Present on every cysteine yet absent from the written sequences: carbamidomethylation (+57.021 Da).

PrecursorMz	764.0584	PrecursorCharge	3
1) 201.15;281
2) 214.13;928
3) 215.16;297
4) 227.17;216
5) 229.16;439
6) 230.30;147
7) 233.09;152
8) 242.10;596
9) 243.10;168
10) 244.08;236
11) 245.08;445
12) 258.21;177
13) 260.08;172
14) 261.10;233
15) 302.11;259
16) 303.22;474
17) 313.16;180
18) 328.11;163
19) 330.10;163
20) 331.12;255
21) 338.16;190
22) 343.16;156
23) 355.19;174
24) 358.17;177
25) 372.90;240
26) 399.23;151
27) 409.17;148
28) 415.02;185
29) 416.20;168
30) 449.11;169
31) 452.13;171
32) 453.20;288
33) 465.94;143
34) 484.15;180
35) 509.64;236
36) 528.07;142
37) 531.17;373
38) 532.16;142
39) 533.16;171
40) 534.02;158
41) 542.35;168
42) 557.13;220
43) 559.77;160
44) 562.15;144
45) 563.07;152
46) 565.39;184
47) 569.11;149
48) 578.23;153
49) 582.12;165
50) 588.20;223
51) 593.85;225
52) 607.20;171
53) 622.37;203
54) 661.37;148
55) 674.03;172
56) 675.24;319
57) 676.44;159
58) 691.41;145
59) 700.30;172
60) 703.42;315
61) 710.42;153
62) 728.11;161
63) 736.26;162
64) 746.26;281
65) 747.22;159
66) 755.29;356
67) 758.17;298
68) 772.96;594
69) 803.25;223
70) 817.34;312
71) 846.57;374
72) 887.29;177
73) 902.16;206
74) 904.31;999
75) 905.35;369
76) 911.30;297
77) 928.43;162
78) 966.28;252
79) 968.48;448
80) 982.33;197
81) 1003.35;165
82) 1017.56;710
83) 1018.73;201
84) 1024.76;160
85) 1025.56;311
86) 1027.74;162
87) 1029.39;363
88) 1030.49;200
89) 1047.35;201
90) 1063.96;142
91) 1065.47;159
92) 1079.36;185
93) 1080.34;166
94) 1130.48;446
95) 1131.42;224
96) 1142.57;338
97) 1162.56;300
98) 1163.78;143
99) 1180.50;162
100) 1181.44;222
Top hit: QIIDEFGEDILLSNGDIDRK
Estimated confidence: very high, 99%
Close rivals: none in contention
Modified residues: none; Chemical formula: C99H160N26O36; Intensity explained: 40%; Bond coverage: 13 of 19; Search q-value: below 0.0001; Protein: Dephospho-CoA kinase (coaE, O34932); Protein's organism: Bacillus subtilis; Neutral mass: 2289.153 Da
Annotated peaks:
  303.22 y(2)
  531.17 y(4)
  703.42 y(6)
  817.34 y(7)
  904.31 y(8)
  1017.56 y(9)
  1130.48 y(10)
  622.37 y(11)++
  772.96 y(14)++
  846.57 y(15)++
  968.48 y(17)++
  242.10 b(2)
  355.19 b(3)
  746.26 b(6)
  803.25 b(7)
  1047.35 b(9)
  338.16 b(3)-NH3
  1029.39 b(9)-H2O
  214.13 a(2)
  758.17 precursor-H2O+++
  532.16 y(4) 13C
  747.22 b(6) 13C
  905.35 y(8) 13C
  1018.73 y(9) 13C
  1030.49 b(9)-H2O 13C
  1131.42 y(10) 13C

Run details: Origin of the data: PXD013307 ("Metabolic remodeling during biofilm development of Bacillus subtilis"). In terms of species, the sample is from Bacillus subtilis subsp. subtilis NCIB 3610 = ATCC 6051 = DSM 10. Experimental condition: strain: NCIB 3610; material: pellicle biofilm cells; time: 28 h. Proteins were proteolysed with trypsin. Fragmentation by HCD. The fragment scans are low resolution (about ±0.5 m/z).